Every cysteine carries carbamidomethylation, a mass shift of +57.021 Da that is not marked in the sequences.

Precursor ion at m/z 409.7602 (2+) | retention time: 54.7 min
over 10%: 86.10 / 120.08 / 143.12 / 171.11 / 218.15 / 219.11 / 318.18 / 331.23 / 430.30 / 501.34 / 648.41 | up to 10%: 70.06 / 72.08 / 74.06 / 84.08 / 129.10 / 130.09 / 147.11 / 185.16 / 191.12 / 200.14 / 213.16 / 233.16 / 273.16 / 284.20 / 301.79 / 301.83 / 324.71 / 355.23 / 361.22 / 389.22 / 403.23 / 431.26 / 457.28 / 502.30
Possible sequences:
  GLFAVLAK: 99%
Modified residues: none | Formula: C40H67N9O9 | Monoisotopic mass: 817.5062 Da | Precursor error: -0.4 ppm | Backbone bonds with an ion: 6 of 7 | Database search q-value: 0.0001 | From protein: Uncharacterized protein (SMACR_09199, A0A8S9A4K1) | Protein's organism: Sordaria macrospora | Neutral mass: 817.506 Da | Order not shown by the fragments: G1-L2
Peak identities:
147.11	y1+
218.15	y2+
331.23	y3+
430.30	y4+
501.34	y5+
648.41	y6+
324.71	y6++
171.11	b2+
318.18	b3+
389.22	b4+
129.10	y1-H2O+
130.09	y1-NH3+
200.14	y2-H2O+
143.12	a2+
361.22	a4+
185.16	internal-VL-CO
191.12	internal-FA-CO
213.16	internal-VL
219.11	internal-FA
284.20	internal-AVL
355.23	internal-AVLA
431.26	internal-LFAV
72.08	V immonium
84.08	K-NH3 immonium
86.10	L/I immonium
120.08	F immonium

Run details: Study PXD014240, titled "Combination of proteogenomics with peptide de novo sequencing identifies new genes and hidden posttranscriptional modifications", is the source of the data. Species sampled: Sordaria macrospora. Mycelium ground in liquid nitrogen, buffer extraction, ethanol precipitation, trypsin or GluC digestion; fractionated peptides on Ultimate 3000 nanoLC with Q Exactive HF, or unfractionated on Orbitrap Fusion Lumos for label-free quantification and PRM; PEAKS searches. The sample: strain: R19027 (wild type); genotype: wild type; genome: PRJNA391581; material: mycelium; time: 7 days; medium: BMM liquid medium; method: trypsin digestion, pH 8. The protease used was trypsin.